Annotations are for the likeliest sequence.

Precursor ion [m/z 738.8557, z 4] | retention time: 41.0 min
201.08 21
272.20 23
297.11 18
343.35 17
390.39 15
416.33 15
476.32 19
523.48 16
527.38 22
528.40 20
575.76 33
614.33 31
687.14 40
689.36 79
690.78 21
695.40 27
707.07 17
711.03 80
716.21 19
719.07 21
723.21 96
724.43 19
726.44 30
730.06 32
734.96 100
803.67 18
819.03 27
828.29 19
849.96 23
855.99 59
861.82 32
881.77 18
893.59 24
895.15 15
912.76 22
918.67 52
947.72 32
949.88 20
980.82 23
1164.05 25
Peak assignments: y4+ at 390.39, y5+ at 527.38, y6+ at 614.33, y13++ at 734.96, y15+++ at 575.76, y22+++ at 819.03, y23+++ at 861.82, b2+ at 201.08, b3+ at 272.20, b18++ at 949.88, a4+ at 343.35
Peptide: ISAVQKDENGADKQVNSIYM[Oxidation]MSHSGAR [55%] / ISAVQKDENGADKQVNSIYMM[Oxidation]SHSGAR [30%]
These differ only in where the modification sits.
Protein match: DNA-directed RNA polymerase subunit beta' (rpoC, A9W8N9)

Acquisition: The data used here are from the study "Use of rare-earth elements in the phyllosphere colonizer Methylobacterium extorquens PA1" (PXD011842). organism=Methylorubrum extorquens PA1. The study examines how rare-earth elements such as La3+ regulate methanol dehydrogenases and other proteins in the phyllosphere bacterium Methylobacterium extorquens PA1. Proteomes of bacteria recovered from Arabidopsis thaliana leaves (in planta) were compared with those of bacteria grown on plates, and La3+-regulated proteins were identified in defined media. Experimental condition: strain: PA1; material: bacterial cells. Peptides were generated by digestion with trypsin. Run on Orbitrap Fusion, fragmented with HCD. Fragment masses are of low resolution, good to about 0.5 m/z.